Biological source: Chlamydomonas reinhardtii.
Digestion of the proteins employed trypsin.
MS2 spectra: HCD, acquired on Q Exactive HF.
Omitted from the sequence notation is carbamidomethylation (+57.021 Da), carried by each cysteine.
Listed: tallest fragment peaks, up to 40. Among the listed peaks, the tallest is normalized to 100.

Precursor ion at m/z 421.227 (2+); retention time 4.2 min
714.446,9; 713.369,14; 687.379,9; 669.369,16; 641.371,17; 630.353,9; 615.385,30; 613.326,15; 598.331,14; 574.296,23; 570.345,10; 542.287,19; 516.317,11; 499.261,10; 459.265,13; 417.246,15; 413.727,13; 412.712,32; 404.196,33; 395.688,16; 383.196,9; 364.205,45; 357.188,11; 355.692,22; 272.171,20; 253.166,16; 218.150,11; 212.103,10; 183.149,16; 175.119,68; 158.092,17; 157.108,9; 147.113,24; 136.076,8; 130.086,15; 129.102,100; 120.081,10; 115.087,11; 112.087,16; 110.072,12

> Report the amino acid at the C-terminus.
The residue is arginine (R).

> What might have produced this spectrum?
NPAMRPR, confident, 98%

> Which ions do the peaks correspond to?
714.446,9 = ?; 713.369,14 = ?; 687.379,9 = ?; 669.369,16 = ?; 641.371,17 = ?; 630.353,9 = y5; 615.385,30 = ?; 613.326,15 = y5-NH3; 598.331,14 = ?; 574.296,23 = ?; 570.345,10 = ?; 542.287,19 = y4-NH3; 516.317,11 = ?; 499.261,10 = ?; 459.265,13 = ?; 417.246,15 = ?; 413.727,13 = ?; 412.712,32 = precursor-NH3++; 404.196,33 = ?; 395.688,16 = ?; 383.196,9 = ?; 364.205,45 = y6++; 357.188,11 = ?; 355.692,22 = y6-NH3++; 272.171,20 = y2; 253.166,16 = ?; 218.150,11 = ?; 212.103,10 = b2; 183.149,16 = ?; 175.119,68 = y1; 158.092,17 = y1-NH3; 157.108,9 = y1-H2O; 147.113,24 = ?; 136.076,8 = ?; 130.086,15 = ?; 129.102,100 = ?; 120.081,10 = ?; 115.087,11 = ?; 112.087,16 = imm. R-NH3; 110.072,12 = ?
Another precursor seems to contribute: KVVVAQAK, 2+, precursor 421.78. Ions: y1 at 147.113; y2 at 218.150; y4 at 417.246; y5 at 516.317; y6 at 615.385; y7 at 714.446